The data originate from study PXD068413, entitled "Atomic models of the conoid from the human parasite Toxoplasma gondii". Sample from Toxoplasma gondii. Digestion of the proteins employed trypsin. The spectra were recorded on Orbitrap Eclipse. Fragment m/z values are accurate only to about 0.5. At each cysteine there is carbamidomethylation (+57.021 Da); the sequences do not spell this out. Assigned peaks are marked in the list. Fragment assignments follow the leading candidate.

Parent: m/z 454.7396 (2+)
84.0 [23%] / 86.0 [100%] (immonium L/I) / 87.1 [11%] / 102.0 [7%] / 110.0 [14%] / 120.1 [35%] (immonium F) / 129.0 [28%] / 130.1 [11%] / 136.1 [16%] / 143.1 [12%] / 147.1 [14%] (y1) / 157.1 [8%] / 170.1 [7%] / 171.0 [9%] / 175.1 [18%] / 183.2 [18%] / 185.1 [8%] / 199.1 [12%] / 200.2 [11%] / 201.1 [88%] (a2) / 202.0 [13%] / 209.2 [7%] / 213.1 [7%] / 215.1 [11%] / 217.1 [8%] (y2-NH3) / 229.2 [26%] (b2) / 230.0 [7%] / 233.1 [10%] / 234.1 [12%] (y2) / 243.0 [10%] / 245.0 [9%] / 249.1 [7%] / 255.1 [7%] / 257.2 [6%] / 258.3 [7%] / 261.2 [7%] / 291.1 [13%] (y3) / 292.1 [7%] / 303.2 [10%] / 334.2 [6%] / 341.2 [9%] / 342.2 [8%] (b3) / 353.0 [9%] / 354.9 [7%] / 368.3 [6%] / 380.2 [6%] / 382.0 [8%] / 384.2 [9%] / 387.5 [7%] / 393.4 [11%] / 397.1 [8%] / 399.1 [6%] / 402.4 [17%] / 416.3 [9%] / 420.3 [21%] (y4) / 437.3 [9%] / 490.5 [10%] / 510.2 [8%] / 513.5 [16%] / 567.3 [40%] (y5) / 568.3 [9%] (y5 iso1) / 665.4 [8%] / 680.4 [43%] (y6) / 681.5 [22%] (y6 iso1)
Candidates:
1. DLLFEGSK [secure, 99%]
Molecular formula: C41H65N9O14
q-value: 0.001
Source protein: RING-type E3 ubiquitin transferase (TGME49_304460, A0A125YZI9)
Residues: 306-313
Measured neutral mass: 907.465 Da
Order not shown by the fragments: D1-L2